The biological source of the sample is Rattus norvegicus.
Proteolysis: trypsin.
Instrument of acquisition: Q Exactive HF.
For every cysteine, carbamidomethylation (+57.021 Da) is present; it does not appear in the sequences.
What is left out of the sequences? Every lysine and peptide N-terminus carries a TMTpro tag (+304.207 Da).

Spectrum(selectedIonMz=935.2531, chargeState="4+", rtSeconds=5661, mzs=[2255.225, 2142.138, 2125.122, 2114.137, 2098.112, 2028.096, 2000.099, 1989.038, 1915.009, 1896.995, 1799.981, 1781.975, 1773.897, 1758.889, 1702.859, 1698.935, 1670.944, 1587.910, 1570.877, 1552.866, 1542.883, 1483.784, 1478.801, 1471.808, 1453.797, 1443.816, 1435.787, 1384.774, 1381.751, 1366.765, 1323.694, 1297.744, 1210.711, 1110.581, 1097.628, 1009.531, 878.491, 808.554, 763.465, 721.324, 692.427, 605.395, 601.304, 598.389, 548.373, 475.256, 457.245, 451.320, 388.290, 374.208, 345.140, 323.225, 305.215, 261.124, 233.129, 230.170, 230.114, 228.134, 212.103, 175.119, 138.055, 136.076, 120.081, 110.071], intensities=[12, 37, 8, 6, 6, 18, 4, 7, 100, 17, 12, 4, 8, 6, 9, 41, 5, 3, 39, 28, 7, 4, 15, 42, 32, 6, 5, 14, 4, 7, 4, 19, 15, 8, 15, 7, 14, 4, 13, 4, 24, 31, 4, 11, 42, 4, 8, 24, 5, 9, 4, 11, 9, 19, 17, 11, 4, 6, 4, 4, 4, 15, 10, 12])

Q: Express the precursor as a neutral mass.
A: Applying (m/z − 1.00728) × 4 yields 3736.983 Da.

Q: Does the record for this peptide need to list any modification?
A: No, none to report.

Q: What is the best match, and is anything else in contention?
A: AKCELSSSVQTDINLPYLTMDASGPK
ID confidence: near certain, 99%
Other candidates: none in contention

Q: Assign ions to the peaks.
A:
m/z 1915.01: b12
m/z 1471.81: b8
m/z 548.37: y2
m/z 1698.94: b10
m/z 1570.88: b9
m/z 2142.14: b14
m/z 1453.80: b8-H2O
m/z 605.40: y3
m/z 1552.87: b9-H2O
m/z 451.32: y1
m/z 692.43: y4
m/z 261.12: internal-PY
m/z 1297.74: b6
m/z 2028.10: b13
m/z 233.13: internal-PY-CO
m/z 1897.00: b12-H2O
m/z 1210.71: b5
m/z 136.08: imm(Y)
m/z 1097.63: b4
m/z 878.49: y6
m/z 1384.77: b7
m/z 763.47: y5
m/z 1799.98: b11
m/z 2255.23: b15
m/z 374.21: internal-LPY
m/z 305.22: intact tag
m/z 2125.12: b14-NH3
m/z 1110.58: y8
m/z 1009.53: y7
m/z 1542.88: a9
m/z 1366.77: b7-H2O
m/z 2114.14: a14
m/z 1443.82: a8
m/z 228.13: internal-VQ
m/z 1670.94: a10
m/z 1781.98: b11-H2O
m/z 212.10: internal-QT-H2O
m/z 2000.10: a13
m/z 721.32: internal-PYLTMD
m/z 1483.78: y11
m/z 230.11: internal-QT
m/z 475.26: internal-PYLT
m/z 808.55: b2
m/z 345.14: internal-QTD